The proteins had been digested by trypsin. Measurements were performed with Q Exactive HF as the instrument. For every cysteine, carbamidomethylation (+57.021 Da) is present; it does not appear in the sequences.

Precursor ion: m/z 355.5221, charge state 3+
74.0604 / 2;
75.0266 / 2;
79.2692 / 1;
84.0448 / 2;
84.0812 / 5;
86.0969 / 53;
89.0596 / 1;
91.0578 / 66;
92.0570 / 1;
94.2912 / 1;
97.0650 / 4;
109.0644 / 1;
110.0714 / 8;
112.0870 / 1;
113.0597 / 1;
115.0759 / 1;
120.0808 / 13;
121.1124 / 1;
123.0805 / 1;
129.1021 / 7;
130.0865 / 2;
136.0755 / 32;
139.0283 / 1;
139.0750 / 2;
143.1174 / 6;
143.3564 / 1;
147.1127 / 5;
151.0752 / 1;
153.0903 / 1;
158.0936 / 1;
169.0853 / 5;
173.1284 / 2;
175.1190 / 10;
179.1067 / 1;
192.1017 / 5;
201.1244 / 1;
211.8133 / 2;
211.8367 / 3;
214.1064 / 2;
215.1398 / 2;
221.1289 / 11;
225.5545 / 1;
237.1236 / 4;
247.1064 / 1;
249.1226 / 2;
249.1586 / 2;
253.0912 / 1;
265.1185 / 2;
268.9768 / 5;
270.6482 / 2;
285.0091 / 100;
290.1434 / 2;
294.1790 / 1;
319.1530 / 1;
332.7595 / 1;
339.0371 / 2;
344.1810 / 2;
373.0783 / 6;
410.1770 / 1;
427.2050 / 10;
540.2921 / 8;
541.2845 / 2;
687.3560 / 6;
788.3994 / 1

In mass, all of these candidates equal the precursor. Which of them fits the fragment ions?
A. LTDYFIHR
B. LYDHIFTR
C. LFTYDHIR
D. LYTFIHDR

D fits best. Ion types: b and y; matched: 2 for A, 3 for B, 3 for C and 9 for D.

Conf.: 99%
Peak labels: 86.0969: L/I immonium, 136.0755: Y immonium, 120.0808: F immonium, 427.2050: y3, 175.1190: y1, 540.2921: y4, 110.0714: H immonium, 687.3560: y5, 290.1434: y2, 249.1586: a2, 214.1064: y3(2+), 344.1810: y5(2+), 74.0604: T immonium, 270.6482: y4(2+), 788.3994: y6, 410.1770: y3-NH3, 112.0870: R-NH3 immonium, 158.0936: y1-NH3